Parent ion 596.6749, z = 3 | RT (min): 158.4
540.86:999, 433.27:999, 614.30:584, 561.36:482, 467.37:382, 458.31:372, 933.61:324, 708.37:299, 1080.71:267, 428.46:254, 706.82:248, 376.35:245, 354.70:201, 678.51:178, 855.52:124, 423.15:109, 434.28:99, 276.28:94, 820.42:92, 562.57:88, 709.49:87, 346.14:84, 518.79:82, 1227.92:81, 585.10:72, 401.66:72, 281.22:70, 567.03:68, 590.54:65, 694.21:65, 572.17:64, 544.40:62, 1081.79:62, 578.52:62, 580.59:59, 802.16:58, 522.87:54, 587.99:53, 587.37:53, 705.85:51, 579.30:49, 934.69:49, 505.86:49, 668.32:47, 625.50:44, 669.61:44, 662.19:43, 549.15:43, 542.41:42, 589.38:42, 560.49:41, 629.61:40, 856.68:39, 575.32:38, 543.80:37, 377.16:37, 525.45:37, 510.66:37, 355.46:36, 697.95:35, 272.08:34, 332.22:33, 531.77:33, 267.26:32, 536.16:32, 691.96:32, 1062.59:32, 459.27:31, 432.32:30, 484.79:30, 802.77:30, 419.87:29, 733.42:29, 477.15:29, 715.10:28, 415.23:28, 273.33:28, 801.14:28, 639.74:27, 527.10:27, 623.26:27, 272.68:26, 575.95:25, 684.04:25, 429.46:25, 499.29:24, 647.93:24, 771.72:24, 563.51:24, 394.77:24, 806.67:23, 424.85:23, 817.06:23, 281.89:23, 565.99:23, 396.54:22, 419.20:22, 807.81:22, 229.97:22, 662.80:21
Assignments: 376.35 [y1+ +K[TMT6plex]], 433.27 [y2+ +G], 561.36 [y3+ +Q], 708.37 [y4+ +F], 354.70 [y4++], 855.52 [y5+ +F], 428.46 [y5++], 820.42 [b6+], 933.61 [b7+ +L], 467.37 [b7++], 1080.71 [b8+ +F], 540.86 [b8++], 1227.92 [b9+ +F], 614.30 [b9++], 678.51 [b10++ +Q], 706.82 [b11++ +G], 458.31 [b7-H2O++], 377.16 [y1+ M+1], 434.28 [y2+ M+1], 709.49 [y4+ M+1], 856.68 [y5+ M+1], 934.69 [b7+ M+1], 1081.79 [b8+ M+1]
First choice: [TMT6plex]-GN[Deamidated]FIGTLFFQGK[TMT6plex]
Certainty: probable
Runners-up: n/a
Elemental formula: C80[13C]8H132N16[15N]2O21
Calculated mass: 1787.0024 Da
Mass error: +0.3 ppm
Share of listed intensity explained: 67%
Cleavages seen: 6 of 11
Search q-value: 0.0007
Source protein: Ribonuclease TUDOR 1 (PAPYR_394, A0ABQ8UVL2)
Organism: Paratrimastix pyriformis

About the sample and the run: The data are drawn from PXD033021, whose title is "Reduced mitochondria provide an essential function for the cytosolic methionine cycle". The sample comes from Paratrimastix pyriformis. Recorded for this sample: material: cells; tmt channels: differential centrifugation subcellular fractions (LOPIT). The peptides come from proteins digested with trypsin. Acquisition: CID on Orbitrap Fusion. Low-resolution MS/MS; allow 0.5 m/z on fragment masses.